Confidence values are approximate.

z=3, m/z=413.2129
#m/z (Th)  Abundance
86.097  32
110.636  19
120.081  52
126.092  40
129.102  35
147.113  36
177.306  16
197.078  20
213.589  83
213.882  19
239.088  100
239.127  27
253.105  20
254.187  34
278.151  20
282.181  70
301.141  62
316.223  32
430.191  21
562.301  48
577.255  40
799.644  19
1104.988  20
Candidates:
1. KGEDFVK[+42.0106]NMK (99%)
Theoretical neutral mass: 1236.6173 Da
Precursor error: -0.3 ppm
Matched intensity: 34%
Bond coverage: 5 of 9
From protein: Malate dehydrogenase, mitochondrial (Mdh2, P08249)
Location: 329-338
Protein's organism: Mus musculus
Stretches of unproven order: K1-D4, K7-N8
Explained peaks: Imm-F = 120.081; Imm-K(ac)-NH3 = 126.092; y1-H2O = 129.102; y1 = 147.113; y2 = 278.151; b4 = 430.191; y4 = 562.301; b5 = 577.255

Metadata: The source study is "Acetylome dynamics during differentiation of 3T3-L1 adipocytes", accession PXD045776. In terms of species, the sample is from Mus musculus. Experimental condition: strain: 3T3-L1; material: differentiating adipocyte cells; extract: acetyl-lysine peptide immunoaffinity enrichment. Digestion was done with trypsin. Acquisition was done on Q Exactive HF.